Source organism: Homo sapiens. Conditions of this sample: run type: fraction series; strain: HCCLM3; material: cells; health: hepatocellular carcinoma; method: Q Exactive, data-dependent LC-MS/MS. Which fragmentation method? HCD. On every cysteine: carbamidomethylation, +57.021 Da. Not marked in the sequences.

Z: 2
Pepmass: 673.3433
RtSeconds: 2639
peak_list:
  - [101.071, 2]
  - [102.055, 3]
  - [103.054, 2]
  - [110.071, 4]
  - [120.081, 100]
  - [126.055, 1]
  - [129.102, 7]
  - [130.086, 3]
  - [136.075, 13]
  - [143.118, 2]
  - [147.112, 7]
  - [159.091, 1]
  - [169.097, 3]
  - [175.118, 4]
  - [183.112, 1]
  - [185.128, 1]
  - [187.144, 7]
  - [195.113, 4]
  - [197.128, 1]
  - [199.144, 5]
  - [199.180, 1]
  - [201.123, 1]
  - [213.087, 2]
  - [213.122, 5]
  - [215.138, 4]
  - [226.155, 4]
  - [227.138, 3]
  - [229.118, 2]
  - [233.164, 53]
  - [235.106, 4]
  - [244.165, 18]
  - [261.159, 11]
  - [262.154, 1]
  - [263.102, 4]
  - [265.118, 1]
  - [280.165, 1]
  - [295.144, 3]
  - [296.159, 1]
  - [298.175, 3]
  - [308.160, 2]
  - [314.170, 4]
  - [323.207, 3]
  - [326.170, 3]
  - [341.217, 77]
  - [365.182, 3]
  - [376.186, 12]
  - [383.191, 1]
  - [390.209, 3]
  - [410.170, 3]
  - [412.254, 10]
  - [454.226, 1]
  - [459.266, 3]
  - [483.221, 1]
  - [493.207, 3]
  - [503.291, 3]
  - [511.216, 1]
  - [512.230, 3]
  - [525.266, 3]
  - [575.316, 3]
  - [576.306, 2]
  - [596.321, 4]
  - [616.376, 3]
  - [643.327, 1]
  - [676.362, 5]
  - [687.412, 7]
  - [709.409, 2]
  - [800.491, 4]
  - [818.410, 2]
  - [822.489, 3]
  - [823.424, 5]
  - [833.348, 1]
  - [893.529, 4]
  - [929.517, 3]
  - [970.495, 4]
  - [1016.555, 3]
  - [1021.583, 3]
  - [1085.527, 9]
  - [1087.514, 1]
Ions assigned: 147.112 y1 +K | 244.165 y2 +P | 341.217 y3 +P | 412.254 y4 +A | 575.316 y5 +Y | 676.362 y6 +T | 970.495 y8 +FF | 1085.527 y9 +D | 261.159 b2 +FL | 376.186 b3 +D | 129.102 y1-H2O | 130.086 y1-NH3 | 226.155 y2-H2O | 227.138 y2-NH3 | 323.207 y3-H2O | 233.164 a2 | 169.097 AP internal | 195.113 PP internal | 201.123 LD-CO internal | 229.118 LD internal | 235.106 YA internal | 263.102 DF internal | 265.118 TY internal | 295.144 FF internal | 410.170 DFF internal | 483.221 FTYA internal | 511.216 DFFT internal | 120.081 imm(F) | 136.075 imm(Y)
Top candidate: FLDFFTYAPPK
Confidence in the match: 0.99
Mods: none
Elemental formula: C69H92N12O16
Monoisotopic mass: 1344.6754 Da
Precursor mass error: -2.5 ppm
Explained intensity: 73%